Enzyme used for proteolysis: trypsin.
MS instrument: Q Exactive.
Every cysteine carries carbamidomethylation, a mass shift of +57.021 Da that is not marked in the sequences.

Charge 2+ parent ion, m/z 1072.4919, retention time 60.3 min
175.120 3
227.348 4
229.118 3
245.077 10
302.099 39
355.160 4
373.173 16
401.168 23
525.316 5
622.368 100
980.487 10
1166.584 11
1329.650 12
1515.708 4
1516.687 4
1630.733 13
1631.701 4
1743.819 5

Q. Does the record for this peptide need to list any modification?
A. Nope.

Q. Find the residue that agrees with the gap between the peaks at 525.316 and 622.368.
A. The observed gap, 97.052, agrees with the residue mass of proline (P), 97.053.

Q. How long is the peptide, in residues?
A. Residue count: 20.

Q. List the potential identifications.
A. DEGVIDGEYSVQDDPPGPVR
Assignment confidence: secure
Could also be: none close

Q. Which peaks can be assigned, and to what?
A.
y1 175.120
y5 525.316
y6 622.368
y9 980.487
y11 1166.584
y12 1329.650
y14 1515.708
y15 1630.733
y16 1743.819
b2 245.077
b3 302.099
b4 401.168
a4 373.173
ID internal 229.118

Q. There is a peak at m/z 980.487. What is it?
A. m/z 980.487 is labelled y9, which refers to the last 9 residues (QDDPPGPVR), charge 1+.

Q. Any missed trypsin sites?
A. It has none.